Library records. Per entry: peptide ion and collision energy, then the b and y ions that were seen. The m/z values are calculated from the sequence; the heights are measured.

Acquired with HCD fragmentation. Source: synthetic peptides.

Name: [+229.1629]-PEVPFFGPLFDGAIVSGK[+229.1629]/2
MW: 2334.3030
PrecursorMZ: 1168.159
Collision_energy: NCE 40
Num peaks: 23
376.2757 80 y1
433.2972 120 y2
456.2656 999 b2
520.3292 210 y3
555.3340 390 b3
619.3976 150 y4
652.3867 60 b4
732.4817 70 y5
799.4551 100 b5
803.5188 30 y6
860.5403 200 y7
946.5236 70 b6
975.5672 50 y8
1003.5450 90 b7
1122.6356 40 y9
1213.6819 20 b9
1235.7197 10 y10
1332.7725 40 y11
1389.7939 40 y12
1475.7772 20 b11
1536.8623 20 y13
1603.8358 10 b13
1780.9835 30 y15

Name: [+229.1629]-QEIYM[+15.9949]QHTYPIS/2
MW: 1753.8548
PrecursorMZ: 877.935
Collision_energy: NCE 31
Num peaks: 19
110.0706 270 Imm-H
219.1339 47 y2
316.1867 482 y3
358.2288 82 b1
479.2500 270 y4
487.2714 176 b2
588.2895 564 b7^2+
600.3555 317 b3
638.8133 999 b8^2+
717.3566 59 y6
720.3450 540 b9^2+
763.4188 388 b4
768.8713 212 b10^2+
825.4134 270 b11^2+
910.4542 353 b5
1038.5127 599 b6
1175.5717 212 b7
1276.6194 153 b8
1439.6826 71 b9

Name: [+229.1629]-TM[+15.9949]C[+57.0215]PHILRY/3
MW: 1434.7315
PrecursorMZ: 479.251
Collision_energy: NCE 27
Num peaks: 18
182.0812 80 y1
331.2179 40 b1
338.1823 50 y2
351.2083 90 y5^2+
399.7347 280 y6^2+
436.7014 330 b5^2+
451.2664 549 y3
478.2533 220 b2
479.7500 200 y7^2+
493.2435 100 b6^2+
549.7855 40 b7^2+
553.2677 40 y8^2+
564.3504 999 y4
638.2839 270 b3
701.4093 420 y5
798.4621 340 y6
872.3956 30 b5
958.4927 50 y7

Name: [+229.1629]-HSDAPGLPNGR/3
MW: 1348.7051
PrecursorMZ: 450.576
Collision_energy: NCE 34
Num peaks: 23
175.1190 40 y1
184.1182 40 b1^2+
222.1217 140 y4^2+
227.6342 30 b2^2+
232.1404 30 y2
278.6637 10 y5^2+
285.1477 529 b3^2+
320.6662 180 b4^2+
346.1833 130 y3
355.7008 150 y7^2+
367.2291 120 b1
369.1926 110 b5^2+
397.7034 140 b6^2+
443.2361 999 y4
454.2611 40 b2
556.3202 70 y5
569.2881 509 b3
613.3416 350 y6
640.3252 430 b4
710.3944 230 y7
781.4315 20 y8
794.3994 200 b6
907.4835 20 b7

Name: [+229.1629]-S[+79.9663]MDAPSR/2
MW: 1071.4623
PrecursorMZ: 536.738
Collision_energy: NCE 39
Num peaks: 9
175.1190 360 y1
262.1510 30 y2
359.2037 140 y3
397.1686 50 b1
430.2408 999 y4
545.2678 390 y5
643.2360 170 b3
676.3083 60 y6
714.2731 120 b4

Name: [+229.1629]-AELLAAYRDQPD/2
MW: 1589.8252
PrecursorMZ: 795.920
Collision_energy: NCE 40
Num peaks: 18
134.0448 50 y1
231.0975 629 y2
301.2073 629 b1
430.2499 999 b2
543.3340 739 b3
559.3320 50 b8^2+
616.8455 350 b9^2+
656.4180 719 b4
680.8748 50 b10^2+
727.4551 599 b5
793.3475 60 y6
798.4922 539 b6
864.3846 130 y7
935.4218 200 y8
961.5556 70 b7
1048.5059 170 y9
1161.5898 120 y10
1290.6324 100 y11

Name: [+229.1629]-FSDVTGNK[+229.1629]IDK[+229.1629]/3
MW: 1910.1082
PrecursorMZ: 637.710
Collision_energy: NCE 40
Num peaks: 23
376.2757 969 y1
377.2386 260 b1
464.2707 120 b2
481.3260 70 y4^2+
491.3027 430 y2
538.3474 60 y5^2+
566.8582 140 y6^2+
579.2976 999 b3
604.3867 230 y3
617.3820 170 y7^2+
654.3716 150 b8^2+
666.9162 310 y8^2+
678.3660 190 b4
710.9136 50 b9^2+
724.4297 90 y9^2+
767.9457 210 y10^2+
768.4271 400 b10^2+
779.4137 150 b5
836.4351 70 b6
950.4781 120 b7
961.6447 30 y4
1132.7090 60 y6
1233.7567 60 y7

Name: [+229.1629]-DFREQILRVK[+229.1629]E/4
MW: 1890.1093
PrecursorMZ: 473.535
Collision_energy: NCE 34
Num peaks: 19
148.0604 10 y1
253.1628 10 y2^2+
324.6870 20 b3^2+
345.1971 490 b1
380.7476 20 y4^2+
389.2083 10 b4^2+
429.9172 20 b8^3+
437.2896 50 y5^2+
453.2375 40 b5^2+
467.2909 30 y9^3+
492.2656 20 b2
493.8316 50 y6^2+
505.3183 50 y2
509.7796 50 b6^2+
516.3137 999 y10^3+
557.8609 60 y7^2+
566.3217 20 b7^2+
604.3867 30 y3
622.3822 80 y8^2+

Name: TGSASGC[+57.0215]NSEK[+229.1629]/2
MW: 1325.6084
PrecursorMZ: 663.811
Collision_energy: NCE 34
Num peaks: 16
159.0764 280 b2
246.1084 490 b3
317.1456 140 b4
376.2757 899 y1
404.1776 140 b5
433.7156 120 y5^2+
505.3183 599 y2
505.7423 120 y7^2+
541.2609 90 y8^2+
584.7769 80 y9^2+
592.3503 859 y3
706.3933 999 y4
866.4240 490 y5
923.4454 939 y6
1010.4774 779 y7
1081.5145 90 y8

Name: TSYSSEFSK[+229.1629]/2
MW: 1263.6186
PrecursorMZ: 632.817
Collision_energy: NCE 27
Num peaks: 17
189.0870 130 b2
352.1503 110 b3
376.2757 310 y1
413.7290 30 y5^2+
439.1823 140 b4
457.2451 20 y6^2+
463.3078 849 y2
526.2144 30 b5
538.7767 230 y7^2+
582.2927 20 y8^2+
610.3762 999 y3
655.2570 70 b6
739.4188 390 y4
802.3254 30 b7
826.4508 529 y5
913.4828 519 y6
1076.5461 60 y7

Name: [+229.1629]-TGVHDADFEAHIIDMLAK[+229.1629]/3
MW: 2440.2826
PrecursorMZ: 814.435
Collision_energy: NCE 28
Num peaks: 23
376.2757 173 y1
447.3128 307 y2
463.2325 96 b7^2+
560.3969 211 y3
585.3493 135 y8^2+
601.2880 96 b9^2+
620.8679 96 y9^2+
636.8065 269 b10^2+
691.4374 192 y4
705.3360 999 b11^2+
739.3936 96 b5
758.9234 96 y11^2+
761.8781 807 b12^2+
806.4644 365 y5
818.4200 327 b13^2+
851.9554 96 y13^2+
875.9335 634 b14^2+
919.5484 711 y6
925.4577 96 b7
941.4538 135 b15^2+
997.9958 211 b16^2+
1032.6324 230 y7
1272.6058 192 b10

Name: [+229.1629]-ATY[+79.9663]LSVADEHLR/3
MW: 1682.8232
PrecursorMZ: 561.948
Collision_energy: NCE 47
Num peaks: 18
175.1190 609 y1
213.1346 90 y3^2+
277.6559 10 y4^2+
288.2030 260 y2
301.2073 589 b1
335.1694 30 y5^2+
370.6879 30 y6^2+
402.2550 999 b2
425.2619 360 y3
554.3045 460 y4
645.2847 729 b3
669.3315 220 y5
740.3686 380 y6
755.3630 10 b11^2+
758.3687 220 b4
839.4370 60 y7
845.4008 80 b5
926.4690 60 y8

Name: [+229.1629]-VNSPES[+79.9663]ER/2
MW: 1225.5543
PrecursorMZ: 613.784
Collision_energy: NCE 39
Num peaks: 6
175.1190 999 y1
304.1616 290 y2
329.2386 330 b1
443.2816 340 b2
530.3136 619 b3
756.4089 130 b5